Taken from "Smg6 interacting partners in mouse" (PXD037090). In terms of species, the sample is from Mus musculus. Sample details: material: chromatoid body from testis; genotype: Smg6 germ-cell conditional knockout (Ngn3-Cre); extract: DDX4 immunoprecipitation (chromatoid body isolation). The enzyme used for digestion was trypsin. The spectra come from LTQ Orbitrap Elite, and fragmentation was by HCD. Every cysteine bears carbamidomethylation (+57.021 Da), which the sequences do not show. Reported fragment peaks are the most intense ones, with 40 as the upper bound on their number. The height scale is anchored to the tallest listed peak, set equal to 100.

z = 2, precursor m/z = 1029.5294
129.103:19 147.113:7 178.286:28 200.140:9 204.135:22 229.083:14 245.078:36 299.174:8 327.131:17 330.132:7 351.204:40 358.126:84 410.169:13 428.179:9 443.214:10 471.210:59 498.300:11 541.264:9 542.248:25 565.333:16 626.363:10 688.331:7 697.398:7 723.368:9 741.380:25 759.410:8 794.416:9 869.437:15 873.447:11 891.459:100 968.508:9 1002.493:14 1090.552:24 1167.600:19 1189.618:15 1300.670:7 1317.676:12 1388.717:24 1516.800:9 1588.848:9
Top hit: [Acetyl]-ADEIAKAQVAQPGGDTIFGK (99%)
Chemical formula: C90H144N24O31; Error: +0.6 ppm; Intensity explained: 88%; From protein: Adenosine 5'-monophosphoramidase HINT1 (Hint1, P70349); Protein positions: 2-21; Protein's organism: Mus musculus; Neutral mass: 2057.044 Da; Residues whose order the peaks leave open: A1-D2, A10-Q11, G13-D15, T16-I17
Labelled peaks: 129.103 y1-H2O | 147.113 y1 | 200.140 int(AK) | 204.135 y2 | 229.083 b2 | 245.078 int(DE) | 299.174 int(AQV) | 327.131 int(PGGD) | 330.132 a3 | 351.204 y3 | 358.126 b3 | 428.179 int(PGGDT) | 443.214 a4 | 471.210 b4 | 541.264 int(PGGDTI) | 542.248 b5 | 565.333 y5 | 723.368 b7-H2O | 741.380 b7 | 794.416 y8 | 869.437 b8 | 873.447 y9-H2O | 891.459 y9 | 968.508 b9 | 1002.493 y10-NH3 | 1090.552 y11 | 1167.600 b11 | 1189.618 y12 | 1300.670 y13-NH3 | 1317.676 y13 | 1388.717 y14 | 1516.800 y15